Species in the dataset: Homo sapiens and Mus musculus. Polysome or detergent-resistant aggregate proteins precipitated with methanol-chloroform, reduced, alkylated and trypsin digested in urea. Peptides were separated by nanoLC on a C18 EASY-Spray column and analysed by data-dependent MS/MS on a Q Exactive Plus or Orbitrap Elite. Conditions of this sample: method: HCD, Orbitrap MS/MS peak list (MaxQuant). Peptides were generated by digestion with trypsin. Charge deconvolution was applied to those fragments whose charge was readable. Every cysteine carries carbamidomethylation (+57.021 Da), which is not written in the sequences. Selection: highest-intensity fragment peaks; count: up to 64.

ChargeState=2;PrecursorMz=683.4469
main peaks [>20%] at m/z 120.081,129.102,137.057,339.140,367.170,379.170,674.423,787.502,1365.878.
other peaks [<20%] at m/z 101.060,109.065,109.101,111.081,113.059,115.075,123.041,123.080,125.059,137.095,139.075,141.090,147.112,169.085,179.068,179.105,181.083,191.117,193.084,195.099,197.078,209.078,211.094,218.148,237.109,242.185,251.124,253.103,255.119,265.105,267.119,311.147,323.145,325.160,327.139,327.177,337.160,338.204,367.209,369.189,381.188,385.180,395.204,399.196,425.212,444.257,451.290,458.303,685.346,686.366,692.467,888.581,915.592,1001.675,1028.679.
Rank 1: [-17.0265]-QLILKLPVIFAK (confidence 0.99)
Modified residues: cyclisation to pyroglutamate on the N-terminus; Molecular formula: C69H116N14O14; Share of listed intensity explained: 37%; Order taken from the database: Q1-I3, P7-V8
Peak assignments: immonium F at 120.081 | y1-18 at 129.102 | y1 at 147.112 | y2 at 218.148 | b3 at 338.204 | b4 at 451.290 | y8(2+) at 458.303 | y6 at 674.423 | b6 at 692.467 | y7 at 787.502 | b8 at 888.581 | y8 at 915.592 | b9 at 1001.675 | y9 at 1028.679 | parent at 1365.878